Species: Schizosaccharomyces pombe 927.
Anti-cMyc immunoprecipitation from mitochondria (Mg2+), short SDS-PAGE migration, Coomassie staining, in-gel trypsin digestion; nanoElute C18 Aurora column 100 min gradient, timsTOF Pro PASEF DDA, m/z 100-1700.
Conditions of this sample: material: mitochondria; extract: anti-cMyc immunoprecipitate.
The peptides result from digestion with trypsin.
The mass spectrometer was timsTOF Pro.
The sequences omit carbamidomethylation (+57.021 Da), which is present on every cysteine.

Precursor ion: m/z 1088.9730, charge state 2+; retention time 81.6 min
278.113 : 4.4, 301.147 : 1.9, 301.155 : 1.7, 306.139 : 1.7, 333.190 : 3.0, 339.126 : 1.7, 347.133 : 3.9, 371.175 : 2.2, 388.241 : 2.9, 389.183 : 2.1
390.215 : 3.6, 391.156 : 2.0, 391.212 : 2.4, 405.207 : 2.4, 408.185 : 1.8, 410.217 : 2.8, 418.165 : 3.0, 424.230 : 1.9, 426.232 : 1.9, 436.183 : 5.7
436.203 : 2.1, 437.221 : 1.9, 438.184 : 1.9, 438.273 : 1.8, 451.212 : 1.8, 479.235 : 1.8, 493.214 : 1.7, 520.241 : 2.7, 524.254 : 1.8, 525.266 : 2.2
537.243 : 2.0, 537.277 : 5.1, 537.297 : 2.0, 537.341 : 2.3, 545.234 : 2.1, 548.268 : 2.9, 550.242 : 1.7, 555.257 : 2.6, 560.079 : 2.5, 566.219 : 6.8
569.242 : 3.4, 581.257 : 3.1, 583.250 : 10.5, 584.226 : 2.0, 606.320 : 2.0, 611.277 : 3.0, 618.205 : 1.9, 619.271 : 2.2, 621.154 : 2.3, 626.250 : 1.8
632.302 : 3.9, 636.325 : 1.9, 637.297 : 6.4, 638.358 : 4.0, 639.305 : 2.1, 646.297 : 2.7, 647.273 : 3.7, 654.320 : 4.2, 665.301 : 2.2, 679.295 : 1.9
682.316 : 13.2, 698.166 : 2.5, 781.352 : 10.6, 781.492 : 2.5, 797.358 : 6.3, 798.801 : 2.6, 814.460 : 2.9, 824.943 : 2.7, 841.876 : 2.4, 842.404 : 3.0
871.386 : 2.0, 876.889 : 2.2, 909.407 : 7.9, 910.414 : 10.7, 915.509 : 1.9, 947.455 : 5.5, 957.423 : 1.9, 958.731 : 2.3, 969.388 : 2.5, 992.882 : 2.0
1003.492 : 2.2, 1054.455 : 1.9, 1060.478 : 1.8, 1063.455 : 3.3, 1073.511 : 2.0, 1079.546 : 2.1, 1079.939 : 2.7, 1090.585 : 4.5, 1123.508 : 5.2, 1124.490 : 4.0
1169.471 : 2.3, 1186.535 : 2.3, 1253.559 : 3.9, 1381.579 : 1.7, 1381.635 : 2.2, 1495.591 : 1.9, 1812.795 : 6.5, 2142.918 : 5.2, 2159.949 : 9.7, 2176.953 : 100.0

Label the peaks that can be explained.
333.190 -> y2 | 390.215 -> y3 | 537.277 -> y4 | 781.352 -> y6 | 909.407 -> y7 | 1123.508 -> y9 | 871.386 -> y14^2 | 1812.795 -> y15 | 278.113 -> b2 | 436.183 -> b4 | 583.250 -> b5 | 682.316 -> b6 | 797.358 -> b7 | 1054.455 -> b9 | 1169.471 -> b10 | 347.133 -> b3-H2O | 418.165 -> b4-H2O | 566.219 -> b5-NH3 | 665.301 -> b6-NH3 | 408.185 -> a4 | 555.257 -> a5 | 654.320 -> a6 | 2176.953 -> parent

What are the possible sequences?
YNSAFVDQEDVQEDFGWK
Est. probability: 0.99